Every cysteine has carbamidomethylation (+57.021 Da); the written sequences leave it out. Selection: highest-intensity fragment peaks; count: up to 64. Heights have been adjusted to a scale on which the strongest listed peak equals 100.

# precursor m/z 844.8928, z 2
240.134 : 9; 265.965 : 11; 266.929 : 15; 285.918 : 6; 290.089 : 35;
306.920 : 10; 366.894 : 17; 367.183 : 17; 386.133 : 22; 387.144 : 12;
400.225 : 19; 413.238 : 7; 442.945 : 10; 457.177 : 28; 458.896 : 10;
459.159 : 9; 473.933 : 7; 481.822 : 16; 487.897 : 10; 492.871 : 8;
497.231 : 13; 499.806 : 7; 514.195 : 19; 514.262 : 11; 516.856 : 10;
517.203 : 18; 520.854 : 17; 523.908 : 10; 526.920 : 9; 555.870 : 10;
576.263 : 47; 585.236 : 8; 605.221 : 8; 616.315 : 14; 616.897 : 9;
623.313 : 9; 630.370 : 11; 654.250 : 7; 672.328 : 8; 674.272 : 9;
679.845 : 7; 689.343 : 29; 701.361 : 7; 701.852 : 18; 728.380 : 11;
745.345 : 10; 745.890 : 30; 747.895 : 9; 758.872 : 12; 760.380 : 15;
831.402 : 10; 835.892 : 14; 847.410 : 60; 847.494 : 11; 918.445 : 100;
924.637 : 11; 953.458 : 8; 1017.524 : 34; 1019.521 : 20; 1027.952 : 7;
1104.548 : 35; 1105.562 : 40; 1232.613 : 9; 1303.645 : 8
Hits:
1. (ac)-MDPAGASVASAIGGEGEK - 99%
Calculated monoisotopic mass: 1687.7723 Da
Mass error: -0.8 ppm
Explained intensity: 42%
Observed mass: 1687.771 Da
Residues the ladder does not order: M1-P3, G13-K18
Annotated peaks: y(10) 918.445, y(9) 847.410, y(6) 576.263, y(12) 1104.548, y(11) 1017.524, y(7) 689.343, b(4) 457.177, b(3) 386.133, b(5) 514.195, y(8) 760.380, precursor-H2O^2+ 835.892, y(14) 1232.613, y(15) 1303.645, b(6) 585.236, y(7)-NH3 672.328, b(7)-H2O 654.250

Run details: The sample derives from Arabidopsis thaliana. The sample: material: flower buds; genotype: pPCNA1-PCNA1-TagRFP expressing; treatment: pull-down with RFP-Trap; extract: formaldehyde cross-linked RFP-Trap immunoprecipitate. The protease here was trypsin. Which instrument? timsTOF Pro 2.